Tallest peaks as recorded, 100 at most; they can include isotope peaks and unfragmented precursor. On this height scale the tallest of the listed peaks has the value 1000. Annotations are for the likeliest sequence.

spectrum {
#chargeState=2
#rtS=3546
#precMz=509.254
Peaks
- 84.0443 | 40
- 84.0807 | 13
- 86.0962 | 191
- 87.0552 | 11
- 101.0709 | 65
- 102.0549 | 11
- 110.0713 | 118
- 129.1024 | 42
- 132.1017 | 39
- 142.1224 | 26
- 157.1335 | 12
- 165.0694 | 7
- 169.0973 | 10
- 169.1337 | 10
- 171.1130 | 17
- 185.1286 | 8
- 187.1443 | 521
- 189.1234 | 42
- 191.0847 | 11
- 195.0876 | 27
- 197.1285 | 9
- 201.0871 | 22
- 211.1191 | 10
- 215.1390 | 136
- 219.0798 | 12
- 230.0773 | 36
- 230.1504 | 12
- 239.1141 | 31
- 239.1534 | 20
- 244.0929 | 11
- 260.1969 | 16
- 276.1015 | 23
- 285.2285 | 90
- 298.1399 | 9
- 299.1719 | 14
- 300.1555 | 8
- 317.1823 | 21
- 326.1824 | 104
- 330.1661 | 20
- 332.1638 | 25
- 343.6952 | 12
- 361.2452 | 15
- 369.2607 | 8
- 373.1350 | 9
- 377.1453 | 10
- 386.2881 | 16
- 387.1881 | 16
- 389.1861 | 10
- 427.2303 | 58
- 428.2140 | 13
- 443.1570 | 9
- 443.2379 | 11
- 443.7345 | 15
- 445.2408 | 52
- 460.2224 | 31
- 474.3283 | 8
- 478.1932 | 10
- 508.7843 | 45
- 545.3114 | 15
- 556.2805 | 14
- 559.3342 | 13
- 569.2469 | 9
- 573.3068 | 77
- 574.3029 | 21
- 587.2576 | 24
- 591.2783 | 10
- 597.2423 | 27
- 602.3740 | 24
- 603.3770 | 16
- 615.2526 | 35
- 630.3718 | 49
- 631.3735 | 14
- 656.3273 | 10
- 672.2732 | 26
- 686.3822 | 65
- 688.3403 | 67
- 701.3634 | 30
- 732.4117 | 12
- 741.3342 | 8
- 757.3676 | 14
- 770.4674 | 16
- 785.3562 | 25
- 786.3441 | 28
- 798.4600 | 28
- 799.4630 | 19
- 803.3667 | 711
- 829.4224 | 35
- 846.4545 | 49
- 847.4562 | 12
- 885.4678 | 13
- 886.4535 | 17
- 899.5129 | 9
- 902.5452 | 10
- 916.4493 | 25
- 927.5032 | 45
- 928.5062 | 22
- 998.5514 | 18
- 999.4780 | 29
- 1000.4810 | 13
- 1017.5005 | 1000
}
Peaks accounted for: immonium L/I 86.0962; immonium N 87.0552; immonium H 110.0713; y(1) 132.1017; y(2)-H2O 171.1130; a(2) 187.1443; y(2) 189.1234; internal HG 195.0876; b(2)-H2O 197.1285; internal TH-CO 211.1191; b(2) 215.1390; internal DN 230.0773; internal TH 239.1141; y(3) 326.1824; b(3) 330.1661; internal DNF 377.1453; y(4) 427.2303; internal DNFT 478.1932; y(5) 574.3029; b(5) 591.2783; y(6) 688.3403; y(7)-H2O 785.3562; y(7)-NH3 786.3441; y(7) 803.3667; y(8) 916.4493; precursor 1017.5005
Ranked matches: {"TIDNFTHGL": "99%"}
Matched intensity: 67%; Bond coverage: 8 of 8; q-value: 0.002; Source protein: Zinc transporter ZIP13 (SLC39A13, Q96H72); Location: 226-234; Measured neutral mass: 1016.493 Da; Order not fixed by the main ion series: none

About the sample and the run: Sample: Homo sapiens. Recorded for this sample: run type: fraction series; strain: SK-N-MC expressing HLA-A*02:01; material: cells; health: Ewing sarcoma; treatment: untreated; extract: HLA class I peptides (bb7.2 immunoprecipitation); fraction: 1. There was no protease digestion in this experiment. Tandem mass spectra were obtained on Orbitrap Fusion.